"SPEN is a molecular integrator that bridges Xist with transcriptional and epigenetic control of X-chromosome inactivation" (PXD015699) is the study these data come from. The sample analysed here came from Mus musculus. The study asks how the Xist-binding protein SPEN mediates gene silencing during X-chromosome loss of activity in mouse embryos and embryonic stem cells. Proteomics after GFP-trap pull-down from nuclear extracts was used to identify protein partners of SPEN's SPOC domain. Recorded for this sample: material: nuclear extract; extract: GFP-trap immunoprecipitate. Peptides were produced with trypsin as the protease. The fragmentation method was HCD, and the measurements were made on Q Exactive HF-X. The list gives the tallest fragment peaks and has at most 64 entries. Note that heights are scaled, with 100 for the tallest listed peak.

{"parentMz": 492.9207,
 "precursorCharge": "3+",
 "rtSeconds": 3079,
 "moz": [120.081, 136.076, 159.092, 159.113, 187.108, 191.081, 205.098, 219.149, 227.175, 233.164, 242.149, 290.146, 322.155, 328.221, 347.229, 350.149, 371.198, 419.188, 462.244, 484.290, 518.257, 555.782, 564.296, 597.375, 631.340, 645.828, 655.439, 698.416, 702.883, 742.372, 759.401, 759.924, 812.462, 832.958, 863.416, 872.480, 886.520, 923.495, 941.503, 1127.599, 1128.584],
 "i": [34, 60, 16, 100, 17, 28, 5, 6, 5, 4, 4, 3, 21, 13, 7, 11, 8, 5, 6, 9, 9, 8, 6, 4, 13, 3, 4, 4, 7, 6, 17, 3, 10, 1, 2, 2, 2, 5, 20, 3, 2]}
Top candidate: SVYWENTLHSLK
ID confidence: 99%
Mods: none
Chemical formula: C68H101N17O20
Calculated monoisotopic mass: 1475.7409 Da
Precursor error: -0.4 ppm
Matched intensity: 63%
From protein: Nuclear pore complex protein Nup107 (Nup107, Q8BH74)
Position in protein: 295-306
Organism: Mus musculus
Precursor neutral mass: 1475.740 Da
Residues whose order the peaks leave open: S1-V2, S10-K12
Ions assigned: {"a2": 159.113, "immonium Y": 136.076, "YW-CO internal": 322.155, "y8": 941.503, "b2": 187.108, "immonium W": 159.092, "YW internal": 350.149, "y7": 812.462, "y4": 484.290, "y9-NH3²⁺": 555.782, "y3": 347.229, "y9²⁺": 564.296, "y8-H2O²⁺": 462.244, "y8-H2O": 923.495, "y5": 597.375, "y6": 698.416, "y10²⁺": 645.828, "y9": 1127.599}
Probable co-eluting peptide: LLQLVEDR [z=2] - b2 227.175, y2 290.146, y3 419.188, y4 518.257, y5 631.340, y6 759.401, y7 872.480